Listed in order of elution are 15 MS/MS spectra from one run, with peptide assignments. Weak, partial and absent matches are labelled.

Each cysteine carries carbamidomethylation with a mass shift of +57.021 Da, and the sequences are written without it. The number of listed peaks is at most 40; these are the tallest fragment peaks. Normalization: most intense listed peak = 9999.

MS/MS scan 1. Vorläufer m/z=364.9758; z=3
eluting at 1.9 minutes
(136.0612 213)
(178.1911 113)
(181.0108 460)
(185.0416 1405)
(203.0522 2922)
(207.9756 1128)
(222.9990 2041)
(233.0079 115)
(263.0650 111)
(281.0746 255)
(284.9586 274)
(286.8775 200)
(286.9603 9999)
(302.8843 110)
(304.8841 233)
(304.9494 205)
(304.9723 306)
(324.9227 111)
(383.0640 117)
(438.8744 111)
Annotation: none made
Proposed peptide: not identified

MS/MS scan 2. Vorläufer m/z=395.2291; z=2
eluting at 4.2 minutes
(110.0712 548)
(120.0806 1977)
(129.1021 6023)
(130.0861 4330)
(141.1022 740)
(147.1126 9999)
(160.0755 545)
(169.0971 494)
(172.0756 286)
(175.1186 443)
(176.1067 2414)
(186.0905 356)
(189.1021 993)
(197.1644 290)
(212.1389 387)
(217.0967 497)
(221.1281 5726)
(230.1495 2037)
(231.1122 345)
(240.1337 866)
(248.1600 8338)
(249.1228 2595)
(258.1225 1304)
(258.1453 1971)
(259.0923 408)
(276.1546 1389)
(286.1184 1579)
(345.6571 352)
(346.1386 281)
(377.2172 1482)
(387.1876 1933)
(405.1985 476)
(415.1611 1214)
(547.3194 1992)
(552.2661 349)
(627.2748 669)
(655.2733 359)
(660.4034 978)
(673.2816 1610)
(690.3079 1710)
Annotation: none made
Proposed peptide: no reliable match

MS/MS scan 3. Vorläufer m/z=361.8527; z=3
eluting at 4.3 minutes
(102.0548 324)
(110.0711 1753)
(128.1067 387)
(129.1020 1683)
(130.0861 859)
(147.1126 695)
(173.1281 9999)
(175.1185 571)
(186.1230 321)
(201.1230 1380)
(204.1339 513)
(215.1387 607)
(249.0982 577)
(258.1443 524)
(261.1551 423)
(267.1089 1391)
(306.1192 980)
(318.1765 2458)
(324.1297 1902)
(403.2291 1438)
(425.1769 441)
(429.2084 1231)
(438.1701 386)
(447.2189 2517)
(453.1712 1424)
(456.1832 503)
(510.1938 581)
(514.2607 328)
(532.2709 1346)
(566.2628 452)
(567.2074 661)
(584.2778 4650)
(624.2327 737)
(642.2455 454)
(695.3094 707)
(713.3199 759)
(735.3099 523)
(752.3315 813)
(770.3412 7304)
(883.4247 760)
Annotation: none made
Proposed peptide: unidentified

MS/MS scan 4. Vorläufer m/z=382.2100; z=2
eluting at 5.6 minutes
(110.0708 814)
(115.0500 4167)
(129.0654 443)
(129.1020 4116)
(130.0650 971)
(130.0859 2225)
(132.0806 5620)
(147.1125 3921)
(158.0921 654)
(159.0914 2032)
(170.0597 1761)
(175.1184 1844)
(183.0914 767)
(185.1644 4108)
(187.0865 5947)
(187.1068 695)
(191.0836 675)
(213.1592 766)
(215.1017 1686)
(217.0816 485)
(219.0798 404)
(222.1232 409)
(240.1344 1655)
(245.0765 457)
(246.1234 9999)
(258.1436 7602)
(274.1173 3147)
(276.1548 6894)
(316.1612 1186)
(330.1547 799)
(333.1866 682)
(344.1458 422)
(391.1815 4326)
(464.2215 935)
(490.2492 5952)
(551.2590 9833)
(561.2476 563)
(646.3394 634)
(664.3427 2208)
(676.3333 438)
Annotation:
158.0921	y1-NH3
175.1184	y1
185.1644	a2
213.1592	b2
316.1612	y3-NH3
333.1866	y3
551.2590	y5
664.3427	y6
Proposed peptide: VLSMSAR
P(correct): 0.85
Next best: none close

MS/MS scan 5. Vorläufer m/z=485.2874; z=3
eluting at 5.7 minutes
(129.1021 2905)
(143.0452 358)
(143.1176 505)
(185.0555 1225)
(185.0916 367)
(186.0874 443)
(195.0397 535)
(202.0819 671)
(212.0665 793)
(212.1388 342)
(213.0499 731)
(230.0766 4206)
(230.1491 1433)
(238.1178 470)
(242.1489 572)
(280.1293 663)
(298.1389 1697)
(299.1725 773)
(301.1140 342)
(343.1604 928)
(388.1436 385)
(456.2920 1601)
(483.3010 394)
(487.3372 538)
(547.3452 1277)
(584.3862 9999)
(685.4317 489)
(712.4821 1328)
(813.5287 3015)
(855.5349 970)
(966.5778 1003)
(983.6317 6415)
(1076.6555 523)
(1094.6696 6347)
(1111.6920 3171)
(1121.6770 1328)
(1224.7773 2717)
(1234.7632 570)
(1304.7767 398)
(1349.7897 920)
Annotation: none made
Proposed peptide: unknown

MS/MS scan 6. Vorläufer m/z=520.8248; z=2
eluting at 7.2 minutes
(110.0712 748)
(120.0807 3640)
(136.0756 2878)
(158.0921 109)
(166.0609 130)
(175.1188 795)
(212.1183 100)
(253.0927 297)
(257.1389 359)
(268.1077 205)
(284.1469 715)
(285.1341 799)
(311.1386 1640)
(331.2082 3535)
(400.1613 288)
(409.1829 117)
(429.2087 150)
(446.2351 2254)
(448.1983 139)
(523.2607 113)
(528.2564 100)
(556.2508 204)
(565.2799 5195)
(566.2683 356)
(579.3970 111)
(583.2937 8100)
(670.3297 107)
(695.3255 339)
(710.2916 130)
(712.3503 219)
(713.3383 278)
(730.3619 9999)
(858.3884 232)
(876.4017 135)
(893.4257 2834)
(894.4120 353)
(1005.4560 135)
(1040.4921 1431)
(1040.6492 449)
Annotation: none made
Proposed peptide: no reliable match

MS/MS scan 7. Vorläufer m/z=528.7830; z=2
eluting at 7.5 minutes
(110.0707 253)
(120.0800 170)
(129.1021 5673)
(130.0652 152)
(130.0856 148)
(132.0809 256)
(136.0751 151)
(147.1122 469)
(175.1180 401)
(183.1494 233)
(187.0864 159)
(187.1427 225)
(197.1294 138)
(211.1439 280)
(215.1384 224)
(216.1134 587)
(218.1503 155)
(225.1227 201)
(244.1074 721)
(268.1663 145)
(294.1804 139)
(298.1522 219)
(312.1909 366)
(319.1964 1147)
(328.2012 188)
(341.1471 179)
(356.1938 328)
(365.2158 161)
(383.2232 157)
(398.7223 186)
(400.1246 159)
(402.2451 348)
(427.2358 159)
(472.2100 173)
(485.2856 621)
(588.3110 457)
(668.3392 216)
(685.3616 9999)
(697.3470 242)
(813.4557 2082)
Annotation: none made
Proposed peptide: unidentified

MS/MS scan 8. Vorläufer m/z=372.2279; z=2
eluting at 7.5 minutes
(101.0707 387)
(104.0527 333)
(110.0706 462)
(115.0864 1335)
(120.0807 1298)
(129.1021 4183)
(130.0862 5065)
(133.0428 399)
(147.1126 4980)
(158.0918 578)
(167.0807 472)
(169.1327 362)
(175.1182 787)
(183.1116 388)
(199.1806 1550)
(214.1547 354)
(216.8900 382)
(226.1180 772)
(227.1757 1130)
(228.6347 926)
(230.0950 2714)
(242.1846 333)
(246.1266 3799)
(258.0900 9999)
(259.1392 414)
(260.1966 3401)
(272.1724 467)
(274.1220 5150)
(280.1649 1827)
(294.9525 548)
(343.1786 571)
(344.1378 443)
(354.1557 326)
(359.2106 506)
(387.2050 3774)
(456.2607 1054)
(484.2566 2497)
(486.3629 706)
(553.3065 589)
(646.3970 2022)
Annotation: none made
Proposed peptide: unidentified

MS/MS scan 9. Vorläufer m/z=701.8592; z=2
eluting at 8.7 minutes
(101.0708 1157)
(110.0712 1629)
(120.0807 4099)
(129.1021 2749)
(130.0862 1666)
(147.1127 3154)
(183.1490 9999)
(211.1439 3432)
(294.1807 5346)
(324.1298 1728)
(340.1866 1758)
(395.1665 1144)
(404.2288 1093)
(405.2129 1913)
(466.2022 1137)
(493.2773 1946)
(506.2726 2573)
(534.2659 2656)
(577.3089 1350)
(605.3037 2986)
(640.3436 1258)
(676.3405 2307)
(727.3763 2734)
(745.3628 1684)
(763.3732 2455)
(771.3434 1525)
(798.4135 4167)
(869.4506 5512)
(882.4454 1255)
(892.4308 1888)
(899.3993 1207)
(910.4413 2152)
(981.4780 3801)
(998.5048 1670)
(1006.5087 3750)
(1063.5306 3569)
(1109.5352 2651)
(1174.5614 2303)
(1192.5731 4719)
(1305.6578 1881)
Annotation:
110.0712	imm. H
120.0807	imm. F
129.1021	y1-H2O
130.0862	y1-NH3
147.1127	y1
577.3089	a5
605.3037	b5
640.3436	y5
676.3405	b6
727.3763	y6
745.3628	b7-H2O
763.3732	b7
798.4135	y7
Proposed peptide: AFIWSASLNEHK
P(correct): 0.40
Next best: QSSQKHSPTQFK (0.05)

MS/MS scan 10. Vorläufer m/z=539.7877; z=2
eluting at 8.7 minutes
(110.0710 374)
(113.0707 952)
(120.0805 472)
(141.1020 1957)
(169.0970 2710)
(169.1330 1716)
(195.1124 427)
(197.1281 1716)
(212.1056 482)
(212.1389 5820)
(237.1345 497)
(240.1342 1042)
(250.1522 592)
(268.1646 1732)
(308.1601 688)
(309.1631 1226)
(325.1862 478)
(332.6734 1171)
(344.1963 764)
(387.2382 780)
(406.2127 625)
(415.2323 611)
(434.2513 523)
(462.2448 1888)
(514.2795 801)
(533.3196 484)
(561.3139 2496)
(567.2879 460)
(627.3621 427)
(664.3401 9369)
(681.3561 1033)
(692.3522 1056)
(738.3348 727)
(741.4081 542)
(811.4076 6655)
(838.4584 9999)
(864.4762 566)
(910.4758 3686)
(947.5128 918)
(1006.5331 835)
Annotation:
120.0805	imm. F
141.1020	a2
169.0970	b2
250.1522	b3-H2O
268.1646	b3
811.4076	y7
910.4758	y8
Proposed peptide: APVPGSFFTR
P(correct): 0.30
Next best: none close

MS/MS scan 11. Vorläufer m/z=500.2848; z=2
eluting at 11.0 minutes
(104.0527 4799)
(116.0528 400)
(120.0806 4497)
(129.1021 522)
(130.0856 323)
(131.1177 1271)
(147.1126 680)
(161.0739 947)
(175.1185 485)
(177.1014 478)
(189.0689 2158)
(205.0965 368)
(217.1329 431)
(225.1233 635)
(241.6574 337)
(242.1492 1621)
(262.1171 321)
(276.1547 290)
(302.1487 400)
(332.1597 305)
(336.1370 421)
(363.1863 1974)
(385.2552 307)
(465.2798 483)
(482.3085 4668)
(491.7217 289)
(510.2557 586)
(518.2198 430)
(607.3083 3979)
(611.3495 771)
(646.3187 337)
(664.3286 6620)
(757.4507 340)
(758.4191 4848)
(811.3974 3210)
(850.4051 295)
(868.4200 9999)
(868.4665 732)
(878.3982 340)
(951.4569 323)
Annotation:
120.0806	imm. F
175.1185	y1
225.1233	b2-NH3
241.6574	y4++
242.1492	b2
385.2552	y3
465.2798	y4-NH3
482.3085	y4
611.3495	y5
758.4191	y6
868.4665	y7-H2O
Proposed peptide: LQFEPPLR
P(correct): 0.90
Next best: none close
Probable second peptide in the scan: MGFGPFSEK (2+), giving y1 147.1126, b2 189.0689, y2 276.1547, b3 336.1370, y3 363.1863, y4 510.2557, y5 607.3083, y6 664.3286, y7 811.3974, y8 868.4200

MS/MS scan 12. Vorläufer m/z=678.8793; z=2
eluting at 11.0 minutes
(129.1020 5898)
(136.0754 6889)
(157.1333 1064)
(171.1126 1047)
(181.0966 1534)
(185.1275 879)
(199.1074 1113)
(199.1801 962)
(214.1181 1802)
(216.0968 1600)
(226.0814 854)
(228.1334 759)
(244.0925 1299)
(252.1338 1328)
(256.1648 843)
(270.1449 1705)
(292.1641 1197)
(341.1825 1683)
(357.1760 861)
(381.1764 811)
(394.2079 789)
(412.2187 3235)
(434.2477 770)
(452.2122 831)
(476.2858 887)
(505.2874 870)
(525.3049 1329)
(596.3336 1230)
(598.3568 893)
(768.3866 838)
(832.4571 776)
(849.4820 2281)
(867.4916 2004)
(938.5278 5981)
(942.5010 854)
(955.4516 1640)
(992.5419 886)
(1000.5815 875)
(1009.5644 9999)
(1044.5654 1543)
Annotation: none made
Proposed peptide: unassigned

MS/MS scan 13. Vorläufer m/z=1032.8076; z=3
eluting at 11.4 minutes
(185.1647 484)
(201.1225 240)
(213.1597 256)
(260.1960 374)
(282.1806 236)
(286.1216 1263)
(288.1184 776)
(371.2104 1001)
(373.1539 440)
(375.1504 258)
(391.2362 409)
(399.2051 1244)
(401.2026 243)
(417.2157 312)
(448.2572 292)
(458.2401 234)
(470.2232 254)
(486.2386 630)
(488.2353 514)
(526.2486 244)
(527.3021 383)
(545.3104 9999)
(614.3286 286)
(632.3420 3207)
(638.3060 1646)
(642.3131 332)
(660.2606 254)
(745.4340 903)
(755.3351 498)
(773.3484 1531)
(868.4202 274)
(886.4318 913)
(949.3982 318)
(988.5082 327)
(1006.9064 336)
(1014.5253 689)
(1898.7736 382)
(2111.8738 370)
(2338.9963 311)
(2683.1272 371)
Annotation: none made
Proposed peptide: unassigned

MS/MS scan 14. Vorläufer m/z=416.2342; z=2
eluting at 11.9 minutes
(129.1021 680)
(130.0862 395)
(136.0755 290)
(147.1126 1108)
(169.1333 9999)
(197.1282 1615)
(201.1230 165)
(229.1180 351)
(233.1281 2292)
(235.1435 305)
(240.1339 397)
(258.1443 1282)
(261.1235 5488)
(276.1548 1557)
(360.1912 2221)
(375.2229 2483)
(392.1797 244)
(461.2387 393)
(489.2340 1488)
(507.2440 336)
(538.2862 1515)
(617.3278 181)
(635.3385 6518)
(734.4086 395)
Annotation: none made
Proposed peptide: not identified

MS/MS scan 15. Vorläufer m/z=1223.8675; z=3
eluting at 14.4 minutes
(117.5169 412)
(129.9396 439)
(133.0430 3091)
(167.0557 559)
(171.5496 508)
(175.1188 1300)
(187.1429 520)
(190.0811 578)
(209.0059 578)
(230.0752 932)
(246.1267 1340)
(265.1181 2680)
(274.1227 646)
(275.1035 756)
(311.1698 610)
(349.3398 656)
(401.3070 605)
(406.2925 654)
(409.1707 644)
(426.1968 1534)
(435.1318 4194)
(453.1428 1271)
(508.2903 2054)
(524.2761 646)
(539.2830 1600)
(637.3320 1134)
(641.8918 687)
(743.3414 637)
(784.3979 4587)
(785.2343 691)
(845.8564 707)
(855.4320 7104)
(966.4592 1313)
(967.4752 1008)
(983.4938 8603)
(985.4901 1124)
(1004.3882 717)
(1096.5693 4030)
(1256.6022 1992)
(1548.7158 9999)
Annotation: none made
Proposed peptide: unidentified

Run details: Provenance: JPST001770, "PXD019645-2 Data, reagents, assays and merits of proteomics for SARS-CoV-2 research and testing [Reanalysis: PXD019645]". Digestion was done with trypsin. Note that the instrument was Orbitrap Fusion Lumos.